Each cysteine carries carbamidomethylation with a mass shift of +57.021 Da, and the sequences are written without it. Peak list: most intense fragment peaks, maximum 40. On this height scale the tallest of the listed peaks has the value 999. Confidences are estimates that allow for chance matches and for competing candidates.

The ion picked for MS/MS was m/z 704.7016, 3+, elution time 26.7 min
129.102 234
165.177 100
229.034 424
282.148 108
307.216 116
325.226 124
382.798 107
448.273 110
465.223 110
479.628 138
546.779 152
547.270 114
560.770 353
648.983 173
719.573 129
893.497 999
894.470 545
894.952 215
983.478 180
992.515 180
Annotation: y8+ = 893.497, y20++ = 992.515, b3+ = 325.226, b11+ = 983.478, b12++ = 560.770, b3-H2O+ = 307.216
Rank 1: KPVPSSSGGDAHVPHGSQVIR
Confidence: probable, 90%
Runners-up: none
Elemental formula: C90H146N30O29
Calculated mass: 2111.0872 Da
Mass error: -2.0 ppm
Intensity explained: 42%
Source protein: Presequence protease, mitochondrial (PITRM1, Q5JRX3)
Residues: 820-840
Measured neutral mass: 2111.083 Da
Residues the ladder does not order: P2-V3, P4-A11, P14-R21

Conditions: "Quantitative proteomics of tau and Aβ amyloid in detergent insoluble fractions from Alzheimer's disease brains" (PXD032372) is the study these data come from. The sample was sourced from Homo sapiens. Cleavage enzyme: Lys-N. Fragmentation: HCD; instrument: Orbitrap Eclipse.